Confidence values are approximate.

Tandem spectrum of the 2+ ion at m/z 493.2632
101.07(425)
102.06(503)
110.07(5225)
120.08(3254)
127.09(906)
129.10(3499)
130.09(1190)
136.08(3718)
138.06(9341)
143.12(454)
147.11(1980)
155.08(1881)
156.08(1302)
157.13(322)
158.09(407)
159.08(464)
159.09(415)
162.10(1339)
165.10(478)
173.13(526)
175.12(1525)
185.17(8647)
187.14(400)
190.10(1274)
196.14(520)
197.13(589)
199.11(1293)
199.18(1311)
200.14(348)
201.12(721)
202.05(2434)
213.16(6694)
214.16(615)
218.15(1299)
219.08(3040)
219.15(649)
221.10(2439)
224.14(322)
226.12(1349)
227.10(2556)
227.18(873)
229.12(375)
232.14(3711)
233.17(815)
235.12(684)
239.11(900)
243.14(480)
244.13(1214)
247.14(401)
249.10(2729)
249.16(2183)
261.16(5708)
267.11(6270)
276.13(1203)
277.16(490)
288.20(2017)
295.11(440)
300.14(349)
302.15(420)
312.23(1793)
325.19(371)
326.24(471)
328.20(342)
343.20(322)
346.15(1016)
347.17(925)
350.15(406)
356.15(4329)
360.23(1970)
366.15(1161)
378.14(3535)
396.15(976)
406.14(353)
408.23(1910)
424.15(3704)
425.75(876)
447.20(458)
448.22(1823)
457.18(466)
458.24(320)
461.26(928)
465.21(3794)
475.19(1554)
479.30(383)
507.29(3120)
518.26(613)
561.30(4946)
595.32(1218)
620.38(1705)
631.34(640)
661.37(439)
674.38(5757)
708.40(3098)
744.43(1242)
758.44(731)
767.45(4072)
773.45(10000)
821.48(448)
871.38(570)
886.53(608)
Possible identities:
- AM(+15.99)FLFVNK, probability 0.99
Mods: oxidation on M2
Formula: C47H72N10O11S
Precursor error: +1.6 ppm
Matched intensity: 20%
Bond coverage: 6 of 7
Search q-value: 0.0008
Ion assignments:
  147.11 y1
  261.16 y2
  360.23 y3
  507.29 y4
  620.38 y5
  767.45 y6
  219.08 b2
  366.15 b3
  129.10 y1-H2O
  130.09 y1-NH3
  243.14 y2-H2O
  244.13 y2-NH3
  343.20 y3-NH3
  155.08 b2-CH4SO
  302.15 b3-CH4SO
  661.37 b6-CH4SO
  461.26 parent-CH4SO++
  120.08 imm. F

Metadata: Metaproteomic survey of the coral holobiont in nine reef-building coral species sampled as apparently healthy colonies or colonies with Stony Coral Tissue Loss Disease (SCTLD), to find molecular traits of disease progression shared across species. The runs here cover six species. The sample: organism: Meandrina meandrites; material: coral nubbin (tissue with skeleton). Digestion protease: trypsin. Instrument: Orbitrap Fusion Lumos.